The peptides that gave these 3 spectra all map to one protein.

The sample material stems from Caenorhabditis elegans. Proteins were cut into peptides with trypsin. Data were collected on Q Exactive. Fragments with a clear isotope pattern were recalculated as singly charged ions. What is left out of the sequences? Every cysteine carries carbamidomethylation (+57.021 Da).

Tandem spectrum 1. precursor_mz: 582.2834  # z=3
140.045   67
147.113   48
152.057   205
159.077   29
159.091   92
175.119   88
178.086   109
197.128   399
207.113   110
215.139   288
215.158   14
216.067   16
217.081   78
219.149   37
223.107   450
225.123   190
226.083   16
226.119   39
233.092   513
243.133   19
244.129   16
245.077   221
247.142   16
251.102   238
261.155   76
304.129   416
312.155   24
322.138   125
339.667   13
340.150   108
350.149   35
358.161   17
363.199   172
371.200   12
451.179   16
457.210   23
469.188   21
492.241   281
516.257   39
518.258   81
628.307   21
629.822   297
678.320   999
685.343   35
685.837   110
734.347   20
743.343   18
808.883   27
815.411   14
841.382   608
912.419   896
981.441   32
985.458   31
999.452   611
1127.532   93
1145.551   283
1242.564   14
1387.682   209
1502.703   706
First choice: ELDELNERLDEQNK
Match probability: 99%
Not ruled out: none in contention
Interpreted peaks: 147.113 y1 +K; 261.155 y2 +N; 518.258 y4 +EQ; 516.257 y8++; 1145.551 y9 +N; 629.822 y10++ +L; 1387.682 y11 +E; 1502.703 y12 +D; 243.133 b2 +EL; 358.161 b3 +D; 244.129 y2-NH3; 371.200 y3-H2O; 1127.532 y9-H2O; 685.343 y11-H2O++; 685.837 y11-NH3++; 743.343 y12-NH3++; 225.123 b2-H2O; 340.150 b3-H2O; 469.188 b4-H2O; 215.139 a2

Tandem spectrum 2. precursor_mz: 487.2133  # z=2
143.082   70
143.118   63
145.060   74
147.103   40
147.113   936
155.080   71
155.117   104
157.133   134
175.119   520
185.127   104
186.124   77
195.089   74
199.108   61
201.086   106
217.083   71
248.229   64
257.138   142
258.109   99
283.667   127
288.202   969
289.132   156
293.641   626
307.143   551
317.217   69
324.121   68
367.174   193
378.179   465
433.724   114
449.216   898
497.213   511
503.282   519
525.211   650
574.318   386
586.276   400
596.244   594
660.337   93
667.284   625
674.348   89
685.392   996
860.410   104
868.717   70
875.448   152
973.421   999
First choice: (-17.03)-QEFHAACK
Match probability: 99%
Not ruled out: none in contention
Interpreted peaks: 147.113 y1 +K; 307.143 y2 +C; 378.179 y3 +A; 449.216 y4 +A; 586.276 y5 +H; 293.641 y5++; 367.174 y6++ +F; 525.211 b4; 596.244 b5 +A; 667.284 b6 +A; 289.132 y2-H2O; 497.213 a4; 973.421 p; 143.082 internal AA

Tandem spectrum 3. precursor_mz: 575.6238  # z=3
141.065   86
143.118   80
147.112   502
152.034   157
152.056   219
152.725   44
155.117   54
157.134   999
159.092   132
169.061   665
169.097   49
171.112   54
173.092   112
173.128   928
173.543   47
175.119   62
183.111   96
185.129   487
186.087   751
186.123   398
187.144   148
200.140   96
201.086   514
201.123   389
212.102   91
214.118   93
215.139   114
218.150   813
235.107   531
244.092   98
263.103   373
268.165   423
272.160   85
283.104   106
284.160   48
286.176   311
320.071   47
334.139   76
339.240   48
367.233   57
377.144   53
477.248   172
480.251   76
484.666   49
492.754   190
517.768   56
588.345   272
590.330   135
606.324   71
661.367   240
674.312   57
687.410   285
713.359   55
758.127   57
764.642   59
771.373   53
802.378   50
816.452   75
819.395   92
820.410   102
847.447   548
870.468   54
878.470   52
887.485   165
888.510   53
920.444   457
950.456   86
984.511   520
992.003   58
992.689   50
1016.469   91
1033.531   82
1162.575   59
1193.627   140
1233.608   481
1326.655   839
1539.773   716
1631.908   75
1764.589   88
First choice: GQNVDQVHWAIGAMAK
Match probability: 99%
Not ruled out: none in contention
Interpreted peaks: 147.112 y1 +K; 218.150 y2 +A; 477.248 y5 +GAM; 590.330 y6 +I; 661.367 y7 +A; 847.447 y8 +W; 984.511 y9 +H; 492.754 y9++; 606.324 y11++ +QV; 1326.655 y12 +D; 713.359 y13++ +V; 1539.773 y14 +N; 186.087 b2 +GQ; 200.140 y2-H2O; 201.123 y2-NH3; 169.061 b2-NH3; 283.104 b3-NH3; 159.092 imm W

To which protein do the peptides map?
Myosin-1 (myo-1, P02567).